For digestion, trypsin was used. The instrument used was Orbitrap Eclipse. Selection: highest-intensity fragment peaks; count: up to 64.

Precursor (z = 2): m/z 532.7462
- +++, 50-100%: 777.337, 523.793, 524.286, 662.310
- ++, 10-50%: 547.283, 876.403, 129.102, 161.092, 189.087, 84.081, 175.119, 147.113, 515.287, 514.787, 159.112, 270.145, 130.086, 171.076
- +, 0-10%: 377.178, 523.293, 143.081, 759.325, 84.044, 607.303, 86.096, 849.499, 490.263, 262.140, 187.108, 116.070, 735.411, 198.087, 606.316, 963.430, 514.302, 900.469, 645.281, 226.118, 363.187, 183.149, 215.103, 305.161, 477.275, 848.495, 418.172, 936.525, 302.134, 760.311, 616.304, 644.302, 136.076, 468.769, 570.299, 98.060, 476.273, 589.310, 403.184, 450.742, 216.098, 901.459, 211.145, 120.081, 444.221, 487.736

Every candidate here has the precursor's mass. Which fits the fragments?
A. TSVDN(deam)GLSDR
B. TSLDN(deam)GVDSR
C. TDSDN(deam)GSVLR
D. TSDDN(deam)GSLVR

Answer: A

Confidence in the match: 99%
Peak assignments: y1 (175.119) | y3 (377.178) | y4 (490.263) | y5 (547.283) | y6 (662.310) | y7 (777.337) | y8 (876.403) | y9 (963.430) | b2 (189.087) | b4 (403.184) | y6-18 (644.302) | y6-17 (645.281) | y7-18 (759.325) | y7-17 (760.311) | b2-18 (171.076) | b3-18 (270.145) | a2 (161.092) | internal SV-28 (159.112) | internal SV (187.108) | internal VD (215.103) | internal SVD (302.134) | imm L/I (86.096)